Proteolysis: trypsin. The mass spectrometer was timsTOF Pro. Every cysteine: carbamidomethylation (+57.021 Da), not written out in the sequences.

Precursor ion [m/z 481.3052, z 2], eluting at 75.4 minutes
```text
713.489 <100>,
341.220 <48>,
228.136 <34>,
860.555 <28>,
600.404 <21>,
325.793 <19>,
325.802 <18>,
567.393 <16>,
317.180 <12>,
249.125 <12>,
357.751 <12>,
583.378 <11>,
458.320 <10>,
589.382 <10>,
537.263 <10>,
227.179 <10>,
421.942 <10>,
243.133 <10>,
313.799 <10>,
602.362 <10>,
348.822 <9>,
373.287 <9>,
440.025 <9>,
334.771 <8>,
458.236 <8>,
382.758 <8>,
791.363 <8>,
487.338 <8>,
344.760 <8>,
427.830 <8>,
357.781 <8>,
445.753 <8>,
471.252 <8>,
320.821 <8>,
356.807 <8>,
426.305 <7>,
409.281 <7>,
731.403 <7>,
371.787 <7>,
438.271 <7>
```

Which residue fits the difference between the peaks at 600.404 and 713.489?
Subtraction gives 113.085, which matches the residue mass of leucine or isoleucine (L/I) (113.084).

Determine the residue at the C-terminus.
Lysine (K)

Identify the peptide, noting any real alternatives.
TFLNILIK
Certainty: very high, 99%
Competing matches: none

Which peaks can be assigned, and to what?
b2 249.125; b4-H2O 458.236; y5-NH3 583.378; y5 600.404; y6 713.489; y7 860.555